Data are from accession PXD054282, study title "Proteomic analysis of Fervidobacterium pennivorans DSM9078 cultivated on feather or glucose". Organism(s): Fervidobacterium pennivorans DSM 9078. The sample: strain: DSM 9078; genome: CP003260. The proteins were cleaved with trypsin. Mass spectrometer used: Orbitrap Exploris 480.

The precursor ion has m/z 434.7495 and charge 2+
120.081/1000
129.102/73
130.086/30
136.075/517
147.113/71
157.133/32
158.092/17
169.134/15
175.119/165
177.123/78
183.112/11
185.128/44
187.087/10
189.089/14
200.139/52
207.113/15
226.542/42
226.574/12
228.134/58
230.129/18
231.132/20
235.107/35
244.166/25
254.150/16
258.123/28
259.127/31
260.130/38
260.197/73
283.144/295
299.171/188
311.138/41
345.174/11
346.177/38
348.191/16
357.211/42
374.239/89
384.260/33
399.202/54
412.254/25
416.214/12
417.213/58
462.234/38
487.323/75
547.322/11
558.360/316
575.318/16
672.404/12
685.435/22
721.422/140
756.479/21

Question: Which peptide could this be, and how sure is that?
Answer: FYALNIK, very high, 99%

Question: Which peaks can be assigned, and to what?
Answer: {"147.11": "y(1) +K", "260.20": "y(2) +I", "374.24": "y(3) +N", "487.32": "y(4) +L", "244.17": "y(4)(2+)", "558.36": "y(5) +A", "721.42": "y(6) +Y", "311.14": "b(2) +FY", "129.10": "y(1)-H2O", "130.09": "y(1)-NH3", "357.21": "y(3)-NH3", "283.14": "a(2)", "157.13": "internal-AL-CO", "185.13": "internal-AL", "200.14": "internal-LN-CO", "207.11": "internal-YA-CO", "228.13": "internal-LN", "235.11": "internal-YA", "299.17": "internal-ALN", "348.19": "internal-YAL", "412.25": "internal-ALNI", "462.23": "internal-YALN", "120.08": "immonium F", "136.08": "immonium Y"}

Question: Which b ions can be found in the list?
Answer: b2.

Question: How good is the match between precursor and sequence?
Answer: The theoretical value, m/z 434.7500, yields a relative error of -1.1 ppm.